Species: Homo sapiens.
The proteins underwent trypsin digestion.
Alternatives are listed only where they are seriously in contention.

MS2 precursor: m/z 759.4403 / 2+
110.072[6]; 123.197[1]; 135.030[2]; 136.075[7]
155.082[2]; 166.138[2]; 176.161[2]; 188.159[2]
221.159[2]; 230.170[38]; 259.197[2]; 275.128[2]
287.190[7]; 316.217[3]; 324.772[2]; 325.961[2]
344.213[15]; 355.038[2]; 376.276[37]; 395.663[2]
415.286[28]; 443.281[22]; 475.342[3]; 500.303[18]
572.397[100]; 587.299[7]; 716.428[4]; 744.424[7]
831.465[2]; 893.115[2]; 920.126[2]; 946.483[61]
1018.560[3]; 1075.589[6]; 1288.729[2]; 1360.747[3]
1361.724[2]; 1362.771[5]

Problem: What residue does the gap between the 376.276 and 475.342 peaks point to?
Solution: Difference 99.066, in line with valine (V) (residue mass 99.068).

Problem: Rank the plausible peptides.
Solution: (+229.16)-GGVGPFSDPVK(+229.16) (confident)

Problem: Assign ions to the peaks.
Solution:
int. GP 155.082
whole tag 230.170
a1 259.197
b1 287.190
a2 316.217
b2 344.213
y1 376.276
a3 415.286
b3 443.281
y2 475.342
b4 500.303
y3 572.397
a6 716.428
b6 744.424
b8 946.483
y8 1075.589

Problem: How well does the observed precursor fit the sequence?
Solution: By calculation the m/z is 759.4400, which means an error of +0.3 ppm.